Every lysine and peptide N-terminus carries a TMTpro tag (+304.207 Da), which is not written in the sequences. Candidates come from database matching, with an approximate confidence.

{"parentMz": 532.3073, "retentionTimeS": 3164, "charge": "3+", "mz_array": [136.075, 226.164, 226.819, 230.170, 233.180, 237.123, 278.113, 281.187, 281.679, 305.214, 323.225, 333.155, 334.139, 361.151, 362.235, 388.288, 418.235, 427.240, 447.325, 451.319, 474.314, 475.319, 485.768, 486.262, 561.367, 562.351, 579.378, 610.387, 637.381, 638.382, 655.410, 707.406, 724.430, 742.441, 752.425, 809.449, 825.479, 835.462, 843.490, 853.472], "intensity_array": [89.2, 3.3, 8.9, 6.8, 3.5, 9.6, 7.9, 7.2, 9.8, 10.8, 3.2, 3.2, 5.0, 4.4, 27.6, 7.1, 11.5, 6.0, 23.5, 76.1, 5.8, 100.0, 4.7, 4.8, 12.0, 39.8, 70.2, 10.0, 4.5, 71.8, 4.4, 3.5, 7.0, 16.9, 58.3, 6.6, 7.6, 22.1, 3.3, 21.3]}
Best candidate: GIYNTYQK, probability 0.99
Monoisotopic mass: 1593.9012 Da; Precursor error: -0.7 ppm; Bonds covered: 7 of 7; Source protein: Fumarate hydratase class I (fumB, Q6ML67); Location: 204-211; Neutral mass: 1593.900 Da; Order taken from the database: none
Assignments: 451.319 -> y1, 226.164 -> y1²⁺, 579.378 -> y2, 742.441 -> y3, 843.490 -> y4, 362.235 -> b1, 475.319 -> b2, 638.382 -> b3, 752.425 -> b4, 853.472 -> b5, 561.367 -> y2-H2O, 562.351 -> y2-NH3, 281.679 -> y2-NH3²⁺, 724.430 -> y3-H2O, 825.479 -> y4-H2O, 835.462 -> b5-H2O, 447.325 -> a2, 610.387 -> a3, 278.113 -> int YN, 136.075 -> Y immonium, 305.214 -> intact tag

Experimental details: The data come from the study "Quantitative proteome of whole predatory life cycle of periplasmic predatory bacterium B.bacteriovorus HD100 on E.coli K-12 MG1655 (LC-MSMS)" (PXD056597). This sample is of Bdellovibrio bacteriovorus HD100 origin. The proteins had been digested by trypsin. The instrument was Orbitrap Fusion Lumos.